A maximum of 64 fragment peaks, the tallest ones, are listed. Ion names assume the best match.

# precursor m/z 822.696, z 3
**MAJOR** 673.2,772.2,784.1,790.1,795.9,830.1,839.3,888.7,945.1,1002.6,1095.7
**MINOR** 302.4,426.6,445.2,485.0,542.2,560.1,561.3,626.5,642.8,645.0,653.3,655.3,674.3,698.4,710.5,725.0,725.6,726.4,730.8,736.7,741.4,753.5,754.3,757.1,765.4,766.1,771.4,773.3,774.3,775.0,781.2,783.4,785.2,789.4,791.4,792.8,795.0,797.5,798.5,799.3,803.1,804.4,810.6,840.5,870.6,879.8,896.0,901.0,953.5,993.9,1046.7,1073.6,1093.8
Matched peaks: {"y15^2": 888.7, "y17^2": 1002.6, "y14^2": 839.3, "y16^2": 945.1, "precursor-H3PO4^3": 790.1, "b6-H2O": 673.2, "y19^2": 1095.7, "b5-H2O or y15-H3PO4^3": 560.1, "y12^2": 710.5, "y7-H3PO4": 771.4, "b6-H2O M+1": 674.3, "y19-H3PO4^2": 1046.7, "y17-H3PO4^2": 953.5, "y6": 741.4, "y16-H3PO4^2": 896.0, "y11^2": 653.3, "b4-H2O": 445.2}
Match: EFGEDLVEQNSSYVQDS[Phospho]PSKK
Posterior probability: 0.80
Competing matches: EFGEDLVEQNSSYVQDSPS[Phospho]KK 0.20
The doubt is over which residue is modified.
Organism: Mus musculus | Precursor neutral mass: 2465.066 Da

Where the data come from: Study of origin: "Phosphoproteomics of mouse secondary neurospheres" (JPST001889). The sample is from Mus musculus. Experimental condition: material: secondary neurospheres (neural stem cells). Cleaved with trypsin. The spectra were recorded on LTQ Orbitrap. Fragment tolerance: 0.5 m/z.